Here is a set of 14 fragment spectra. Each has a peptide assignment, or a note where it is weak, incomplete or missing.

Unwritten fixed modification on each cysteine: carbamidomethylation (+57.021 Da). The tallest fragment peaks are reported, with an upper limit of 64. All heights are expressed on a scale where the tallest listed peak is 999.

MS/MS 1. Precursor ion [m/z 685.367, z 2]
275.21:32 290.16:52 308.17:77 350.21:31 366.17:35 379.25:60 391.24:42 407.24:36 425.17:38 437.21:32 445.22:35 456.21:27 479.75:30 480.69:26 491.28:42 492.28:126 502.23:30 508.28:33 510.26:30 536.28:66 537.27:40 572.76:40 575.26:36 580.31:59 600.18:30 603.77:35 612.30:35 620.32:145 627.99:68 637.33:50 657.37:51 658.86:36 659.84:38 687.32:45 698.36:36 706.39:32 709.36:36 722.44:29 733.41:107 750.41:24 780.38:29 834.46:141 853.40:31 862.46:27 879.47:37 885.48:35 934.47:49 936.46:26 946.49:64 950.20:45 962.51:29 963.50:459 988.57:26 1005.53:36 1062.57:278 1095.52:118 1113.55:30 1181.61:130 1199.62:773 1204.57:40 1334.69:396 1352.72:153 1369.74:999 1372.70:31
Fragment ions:
| m/z | ion |
|---|---|
| 275.21 | y2 +KK |
| 491.28 | y4 +TD |
| 620.32 | y5 +E |
| 733.41 | y6 +L |
| 834.46 | y7 +T |
| 963.50 | y8 +E |
| 1062.57 | y9 +V |
| 1199.62 | y10 +H |
| 308.17 | b3 +GIH |
| 407.24 | b4 +V |
| 536.28 | b5 +E |
| 637.33 | b6 +T |
| 750.41 | b7 +L |
| 879.47 | b8 +E |
| 1095.52 | b10 +TD |
| 946.49 | y8-NH3 |
| 1181.61 | y10-H2O |
| 290.16 | b3-H2O |
| 962.51 | b9-H2O |
| 379.25 | a4 |
| 508.28 | a5 |
| 1369.74 | parent |
Candidate: GIHVETLETDKK (confidence 0.99)
Protein: Poly(A)-specific ribonuclease PARN (Parn, Q8VDG3)

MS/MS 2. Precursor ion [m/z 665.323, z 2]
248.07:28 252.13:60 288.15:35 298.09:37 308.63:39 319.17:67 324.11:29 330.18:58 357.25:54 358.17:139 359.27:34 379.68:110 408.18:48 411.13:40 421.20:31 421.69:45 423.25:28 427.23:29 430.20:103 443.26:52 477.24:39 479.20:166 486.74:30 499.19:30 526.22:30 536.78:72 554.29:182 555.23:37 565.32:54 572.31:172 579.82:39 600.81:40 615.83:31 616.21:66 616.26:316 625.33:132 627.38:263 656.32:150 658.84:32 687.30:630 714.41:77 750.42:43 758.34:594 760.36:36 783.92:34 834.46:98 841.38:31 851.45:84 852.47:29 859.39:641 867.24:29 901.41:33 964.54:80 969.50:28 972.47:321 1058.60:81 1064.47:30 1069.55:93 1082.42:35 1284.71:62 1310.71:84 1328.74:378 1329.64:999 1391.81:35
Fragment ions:
| m/z | ion |
|---|---|
| 319.17 | y3 +SGR |
| 479.20 | y4 +C |
| 616.26 | y5 +H |
| 687.30 | y6 +A |
| 758.34 | y7 +A |
| 379.68 | y7++ |
| 859.39 | y8 +T |
| 430.20 | y8++ |
| 972.47 | y9 +L |
| 486.74 | y9++ |
| 358.17 | b3 +(pyro)-QFV |
| 572.31 | b5 +LT |
| 851.45 | b8 +AAH |
| 841.38 | y8-H2O |
| 421.69 | y8-NH3++ |
| 600.81 | y11-H2O++ |
| 554.29 | b5-H2O |
| 625.33 | b6-H2O |
| 330.18 | a3 |
| 656.32 | parent-H2O++ |
| 1329.64 | parent |
| 248.07 | int. CS |
Candidate: (pyro)-QFVLTAAHCSGR (confidence 0.99)
Protein: Mast cell protease 4 (Mcpt4, Q3UN88)

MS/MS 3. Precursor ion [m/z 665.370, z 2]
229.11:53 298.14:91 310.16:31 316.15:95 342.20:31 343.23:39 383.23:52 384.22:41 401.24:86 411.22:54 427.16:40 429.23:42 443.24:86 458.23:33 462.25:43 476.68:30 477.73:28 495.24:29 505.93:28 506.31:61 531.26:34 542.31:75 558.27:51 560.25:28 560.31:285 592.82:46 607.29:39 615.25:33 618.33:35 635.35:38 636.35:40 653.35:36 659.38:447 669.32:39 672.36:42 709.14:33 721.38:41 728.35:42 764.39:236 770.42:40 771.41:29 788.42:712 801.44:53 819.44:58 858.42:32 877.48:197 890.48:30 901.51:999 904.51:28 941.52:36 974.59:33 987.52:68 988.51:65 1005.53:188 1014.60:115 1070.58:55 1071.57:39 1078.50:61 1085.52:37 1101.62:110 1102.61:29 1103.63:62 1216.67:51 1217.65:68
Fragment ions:
| m/z | ion |
|---|---|
| 560.31 | y5 |
| 659.38 | y6 +V |
| 788.42 | y7 +E |
| 901.51 | y8 +L |
| 1014.60 | y9 +I |
| 1101.62 | y10 +S |
| 1216.67 | y11 +D |
| 316.15 | b3 +IDS |
| 429.23 | b4 +I |
| 542.31 | b5 +L |
| 770.42 | b7 +EV |
| 443.24 | y4-H2O |
| 771.41 | y7-NH3 |
| 298.14 | b3-H2O |
| 411.22 | b4-H2O |
| 653.35 | b6-H2O |
| 401.24 | a4 |
| 342.20 | int. LEV |
Candidate: IDSILEVVQTGR (confidence 0.99)
Protein: Protein PALS2 (Pals2, Q9JLB0)

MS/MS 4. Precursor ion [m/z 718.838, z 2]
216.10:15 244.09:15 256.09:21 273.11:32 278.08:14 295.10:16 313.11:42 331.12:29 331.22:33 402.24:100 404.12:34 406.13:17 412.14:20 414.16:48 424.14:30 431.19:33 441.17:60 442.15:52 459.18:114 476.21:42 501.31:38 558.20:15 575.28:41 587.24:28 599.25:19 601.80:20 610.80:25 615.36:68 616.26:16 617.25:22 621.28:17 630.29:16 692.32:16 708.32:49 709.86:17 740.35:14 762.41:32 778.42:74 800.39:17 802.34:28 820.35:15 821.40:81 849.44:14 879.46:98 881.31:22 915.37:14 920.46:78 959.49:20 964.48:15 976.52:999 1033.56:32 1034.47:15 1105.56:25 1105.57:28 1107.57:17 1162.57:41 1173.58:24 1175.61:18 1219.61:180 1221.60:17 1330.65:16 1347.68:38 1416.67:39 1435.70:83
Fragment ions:
| m/z | ion |
|---|---|
| 621.28 | y7 |
| 708.32 | y8 +S |
| 821.40 | y9 +I |
| 920.46 | y10 +V |
| 1033.56 | y11 +I |
| 244.09 | b2 +DQ |
| 404.12 | b3 +C |
| 616.26 | b5 +IV |
| 599.25 | b5-NH3 |
| 216.10 | a2 |
Candidate: DQCIVISGESGSGK (confidence 0.90)
Protein: Myosin-IIIb (Myo3b, Q1EG27)

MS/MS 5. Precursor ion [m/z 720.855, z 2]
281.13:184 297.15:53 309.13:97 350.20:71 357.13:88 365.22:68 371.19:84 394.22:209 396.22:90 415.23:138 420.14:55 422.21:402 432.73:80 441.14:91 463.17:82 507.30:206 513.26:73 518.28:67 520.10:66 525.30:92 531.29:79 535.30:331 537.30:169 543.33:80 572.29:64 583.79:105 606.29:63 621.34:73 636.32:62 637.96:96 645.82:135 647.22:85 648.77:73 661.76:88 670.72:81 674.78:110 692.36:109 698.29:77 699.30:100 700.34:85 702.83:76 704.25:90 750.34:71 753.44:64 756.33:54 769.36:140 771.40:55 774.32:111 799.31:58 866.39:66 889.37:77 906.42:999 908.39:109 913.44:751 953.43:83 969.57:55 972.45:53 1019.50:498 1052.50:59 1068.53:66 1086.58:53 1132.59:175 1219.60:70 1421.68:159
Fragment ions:
| m/z | ion |
|---|---|
| 906.42 | y7 |
| 1019.50 | y8 +L |
| 1132.59 | y9 +I |
| 692.36 | y12++ +GGH |
| 309.13 | b4 |
| 422.21 | b5 +I |
| 535.30 | b6 +L |
| 513.26 | y4-H2O |
| 889.37 | y7-NH3 |
| 394.22 | a5 |
| 507.30 | a6 |
Candidate: GGGHILPYDQPMR (confidence 0.90)
Protein: Probable serine carboxypeptidase CPVL (Cpvl, Q9D3S9)

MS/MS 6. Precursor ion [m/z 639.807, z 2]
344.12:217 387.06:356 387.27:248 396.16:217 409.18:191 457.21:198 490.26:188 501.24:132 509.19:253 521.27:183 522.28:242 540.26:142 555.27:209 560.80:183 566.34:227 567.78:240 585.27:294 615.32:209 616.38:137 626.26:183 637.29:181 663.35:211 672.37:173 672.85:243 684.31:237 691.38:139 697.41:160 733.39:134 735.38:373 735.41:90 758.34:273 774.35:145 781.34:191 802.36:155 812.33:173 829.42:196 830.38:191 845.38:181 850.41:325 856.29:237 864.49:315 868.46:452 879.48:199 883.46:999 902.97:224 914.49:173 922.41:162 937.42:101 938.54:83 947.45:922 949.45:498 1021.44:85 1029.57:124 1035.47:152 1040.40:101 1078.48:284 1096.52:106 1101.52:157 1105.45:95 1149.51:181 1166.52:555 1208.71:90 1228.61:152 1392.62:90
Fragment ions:
| m/z | ion |
|---|---|
| 521.27 | y4 |
| 735.38 | y6 +VD |
| 850.41 | y7 +D |
| 947.45 | y8 +P |
| 1078.48 | y9 +M |
| 758.34 | b7 |
| 883.46 | y8-CH4SO |
| 1101.52 | y10-CH4SO |
Candidate: ISMPDVDLNM(ox)K (confidence 0.99)
Protein: AHNAK nucleoprotein (Ahnak, E9Q616)

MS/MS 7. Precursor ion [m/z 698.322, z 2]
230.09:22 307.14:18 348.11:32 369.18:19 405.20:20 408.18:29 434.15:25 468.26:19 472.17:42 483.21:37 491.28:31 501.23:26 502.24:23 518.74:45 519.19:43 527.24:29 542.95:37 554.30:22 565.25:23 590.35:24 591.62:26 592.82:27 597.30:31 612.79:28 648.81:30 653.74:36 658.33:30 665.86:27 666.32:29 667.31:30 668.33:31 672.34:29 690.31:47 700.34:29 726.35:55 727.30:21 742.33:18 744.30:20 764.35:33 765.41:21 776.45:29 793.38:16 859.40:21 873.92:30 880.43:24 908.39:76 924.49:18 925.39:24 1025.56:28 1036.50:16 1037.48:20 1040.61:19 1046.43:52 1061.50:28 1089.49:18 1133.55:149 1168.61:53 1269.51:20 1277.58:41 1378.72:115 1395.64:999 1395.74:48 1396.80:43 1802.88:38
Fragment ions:
| m/z | ion |
|---|---|
| 307.14 | y2 +CK |
| 408.18 | y3 +T |
| 764.35 | y7 |
| 519.19 | b4 |
| 859.40 | b8 |
| 1089.49 | b10 +ET |
Candidate: RSCDLAGVETCK (confidence 0.90)
Protein: Leucine carboxyl methyltransferase 1 (Lcmt1, A2RTH5)

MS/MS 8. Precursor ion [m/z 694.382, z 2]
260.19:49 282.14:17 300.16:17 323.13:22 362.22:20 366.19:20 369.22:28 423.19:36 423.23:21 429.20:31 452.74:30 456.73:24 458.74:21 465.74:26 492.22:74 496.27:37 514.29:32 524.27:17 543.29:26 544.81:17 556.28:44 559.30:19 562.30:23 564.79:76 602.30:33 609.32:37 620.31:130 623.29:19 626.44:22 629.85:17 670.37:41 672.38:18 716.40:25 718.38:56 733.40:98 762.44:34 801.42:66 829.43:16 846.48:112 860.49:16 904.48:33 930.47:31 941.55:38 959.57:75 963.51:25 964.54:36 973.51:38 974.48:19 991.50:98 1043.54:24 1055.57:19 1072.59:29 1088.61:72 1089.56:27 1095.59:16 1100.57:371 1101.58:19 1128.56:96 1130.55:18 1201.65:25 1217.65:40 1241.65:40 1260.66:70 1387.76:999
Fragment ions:
| m/z | ion |
|---|---|
| 718.38 | y6 |
| 959.57 | y8 +KL |
| 1088.61 | y9 +E |
| 544.81 | y9++ |
| 300.16 | b3 +DAI |
| 429.20 | b4 +E |
| 1100.57 | b10 |
| 941.55 | y8-H2O |
| 282.14 | b3-H2O |
| 1387.76 | parent |
Candidate: DAIEKLFPDAIR (confidence 0.85)
Protein: Bifunctional apoptosis regulator (Bfar, Q8R079)

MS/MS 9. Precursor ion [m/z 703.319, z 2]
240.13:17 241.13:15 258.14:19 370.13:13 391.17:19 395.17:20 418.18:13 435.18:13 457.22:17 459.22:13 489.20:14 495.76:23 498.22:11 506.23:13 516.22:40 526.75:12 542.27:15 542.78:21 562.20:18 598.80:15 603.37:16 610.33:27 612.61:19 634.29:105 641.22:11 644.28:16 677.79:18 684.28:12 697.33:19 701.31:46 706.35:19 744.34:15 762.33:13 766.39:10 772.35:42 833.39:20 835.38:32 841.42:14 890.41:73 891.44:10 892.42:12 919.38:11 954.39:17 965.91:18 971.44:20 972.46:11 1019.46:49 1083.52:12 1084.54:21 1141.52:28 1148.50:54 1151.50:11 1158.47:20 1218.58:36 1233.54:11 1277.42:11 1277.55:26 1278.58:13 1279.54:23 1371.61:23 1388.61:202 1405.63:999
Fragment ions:
| m/z | ion |
|---|---|
| 506.23 | y4 |
| 634.29 | y6 +GA |
| 833.39 | y8 +QA |
| 890.41 | y9 +G |
| 1019.46 | y10 +E |
| 1148.50 | y11 +E |
| 1277.55 | y12 +E |
| 516.22 | b4 |
| 701.31 | b6 +GQ |
| 772.35 | b7 +A |
| 971.44 | b10 +GAA |
| 418.18 | y3-NH3 |
| 489.20 | y4-NH3 |
| 498.22 | b4-H2O |
| 684.28 | b6-NH3 |
| 1405.63 | parent |
Candidate: KEEEGQAGAAEMR (confidence 0.99)
Protein: CDK5 regulatory subunit-associated protein 3 (Cdk5rap3, Q99LM2)

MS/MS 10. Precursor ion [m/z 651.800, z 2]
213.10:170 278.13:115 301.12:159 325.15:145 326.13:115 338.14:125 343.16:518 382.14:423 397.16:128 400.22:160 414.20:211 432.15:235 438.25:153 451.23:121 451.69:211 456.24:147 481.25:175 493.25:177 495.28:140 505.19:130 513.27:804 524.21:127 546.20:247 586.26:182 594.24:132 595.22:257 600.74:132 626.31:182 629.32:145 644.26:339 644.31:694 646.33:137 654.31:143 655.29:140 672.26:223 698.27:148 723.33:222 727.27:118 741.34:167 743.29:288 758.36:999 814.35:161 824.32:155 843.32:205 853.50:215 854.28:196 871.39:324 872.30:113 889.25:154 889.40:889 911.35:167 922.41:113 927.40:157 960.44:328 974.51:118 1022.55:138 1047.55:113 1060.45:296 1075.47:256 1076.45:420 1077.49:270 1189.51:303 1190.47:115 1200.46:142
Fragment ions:
| m/z | ion |
|---|---|
| 513.27 | y5 |
| 758.36 | y7 +NM |
| 889.40 | y8 +M |
| 960.44 | y9 +A |
| 1075.47 | y10 +D |
| 1189.51 | y11 +N |
| 343.16 | b3 +IND |
| 414.20 | b4 +A |
| 438.25 | y4-H2O |
| 626.31 | y6-H2O |
| 741.34 | y7-NH3 |
| 871.39 | y8-H2O |
| 586.26 | y11-H2O++ |
| 325.15 | b3-H2O |
| 326.13 | b3-NH3 |
| 301.12 | int. NDA |
Candidate: INDAMNMGHTAK (confidence 0.99)
Protein: Ubiquinone biosynthesis protein COQ9, mitochondrial (Coq9, Q8K1Z0)

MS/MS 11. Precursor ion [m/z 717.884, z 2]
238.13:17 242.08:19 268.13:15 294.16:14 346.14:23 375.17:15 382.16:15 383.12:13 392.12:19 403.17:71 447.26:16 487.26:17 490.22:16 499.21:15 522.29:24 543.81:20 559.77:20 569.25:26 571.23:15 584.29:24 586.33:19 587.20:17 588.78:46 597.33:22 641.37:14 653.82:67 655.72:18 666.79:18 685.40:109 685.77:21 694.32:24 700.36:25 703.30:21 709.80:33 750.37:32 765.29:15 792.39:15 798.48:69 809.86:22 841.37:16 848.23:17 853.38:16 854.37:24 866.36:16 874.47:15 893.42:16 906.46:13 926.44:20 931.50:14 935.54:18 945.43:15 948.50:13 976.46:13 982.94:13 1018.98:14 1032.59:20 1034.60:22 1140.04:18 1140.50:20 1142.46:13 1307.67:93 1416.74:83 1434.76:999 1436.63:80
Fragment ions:
| m/z | ion |
|---|---|
| 487.26 | y5 |
| 586.33 | y6 +V |
| 685.40 | y7 +V |
| 798.48 | y8 +I |
| 935.54 | y9 +H |
| 1032.59 | y10 +P |
| 403.17 | b3 +KNC |
| 750.37 | b6 +PHI |
| 948.50 | b8 +VV |
| 1434.76 | parent |
Candidate: KNCPHIVVGTPGR (confidence 0.90)
Protein: Spliceosome RNA helicase Ddx39b (Ddx39b, Q9Z1N5)

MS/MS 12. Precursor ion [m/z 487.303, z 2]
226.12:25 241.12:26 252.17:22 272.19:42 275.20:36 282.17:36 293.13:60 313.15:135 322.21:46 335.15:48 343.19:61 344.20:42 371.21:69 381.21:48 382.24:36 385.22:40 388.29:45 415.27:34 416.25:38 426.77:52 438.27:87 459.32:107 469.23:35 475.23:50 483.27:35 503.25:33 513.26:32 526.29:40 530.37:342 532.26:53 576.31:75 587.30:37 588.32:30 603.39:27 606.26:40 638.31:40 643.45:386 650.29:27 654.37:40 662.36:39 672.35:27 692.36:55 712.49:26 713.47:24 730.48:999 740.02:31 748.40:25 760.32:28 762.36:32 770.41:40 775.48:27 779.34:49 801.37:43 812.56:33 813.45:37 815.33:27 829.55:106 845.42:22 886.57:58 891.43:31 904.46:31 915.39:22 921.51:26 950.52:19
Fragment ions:
| m/z | ion |
|---|---|
| 275.20 | y2 +KK |
| 388.29 | y3 +L |
| 459.32 | y4 +A |
| 530.37 | y5 +A |
| 643.45 | y6 +L |
| 730.48 | y7 +S |
| 829.55 | y8 +V |
| 415.27 | y8++ |
| 886.57 | y9 +G |
| 226.12 | b3-H2O |
| 313.15 | b4-H2O |
Candidate: SGVSLAALKK (confidence 0.99)

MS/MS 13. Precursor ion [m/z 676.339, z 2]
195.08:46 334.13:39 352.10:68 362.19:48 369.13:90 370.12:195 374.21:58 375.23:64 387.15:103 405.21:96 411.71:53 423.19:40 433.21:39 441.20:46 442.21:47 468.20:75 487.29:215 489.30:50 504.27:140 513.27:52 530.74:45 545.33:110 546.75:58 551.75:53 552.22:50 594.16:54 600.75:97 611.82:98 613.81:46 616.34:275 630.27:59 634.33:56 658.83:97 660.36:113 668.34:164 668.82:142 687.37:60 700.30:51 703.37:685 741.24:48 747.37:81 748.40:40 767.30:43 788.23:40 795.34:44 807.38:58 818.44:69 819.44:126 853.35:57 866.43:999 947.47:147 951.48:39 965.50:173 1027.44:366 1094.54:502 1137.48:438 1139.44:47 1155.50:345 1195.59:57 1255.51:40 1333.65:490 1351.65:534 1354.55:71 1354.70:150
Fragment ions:
| m/z | ion |
|---|---|
| 375.23 | y3 +SLR |
| 504.27 | y4 +E |
| 818.44 | y7 +NSI |
| 947.47 | y8 +E |
| 1094.54 | y9 +F |
| 611.82 | y10++ +K |
| 405.21 | b3 +EKF |
| 687.37 | y6-NH3 |
| 630.27 | b5-H2O |
Candidate: EKFENSIESLR (confidence 0.85)
Protein: Serine beta-lactamase-like protein LACTB, mitochondrial (Lactb, Q9EP89)

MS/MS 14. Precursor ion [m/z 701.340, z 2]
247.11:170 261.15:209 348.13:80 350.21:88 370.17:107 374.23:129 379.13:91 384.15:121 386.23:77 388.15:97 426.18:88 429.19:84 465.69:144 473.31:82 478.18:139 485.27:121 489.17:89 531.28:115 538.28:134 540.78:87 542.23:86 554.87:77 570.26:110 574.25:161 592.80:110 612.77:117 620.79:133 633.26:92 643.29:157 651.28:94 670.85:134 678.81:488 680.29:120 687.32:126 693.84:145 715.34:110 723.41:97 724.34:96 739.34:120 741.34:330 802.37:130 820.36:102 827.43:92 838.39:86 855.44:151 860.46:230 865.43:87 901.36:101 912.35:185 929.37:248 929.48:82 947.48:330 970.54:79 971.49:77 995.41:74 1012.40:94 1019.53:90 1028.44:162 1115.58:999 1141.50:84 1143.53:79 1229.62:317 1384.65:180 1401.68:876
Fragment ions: -
Candidate: unidentified

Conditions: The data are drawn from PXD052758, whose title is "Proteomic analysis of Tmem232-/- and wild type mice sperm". Taxonomy: Mus musculus. Proteolysis: trypsin. The instrument was timsTOF Pro. Fragments with a clear isotope pattern were recalculated as singly charged ions.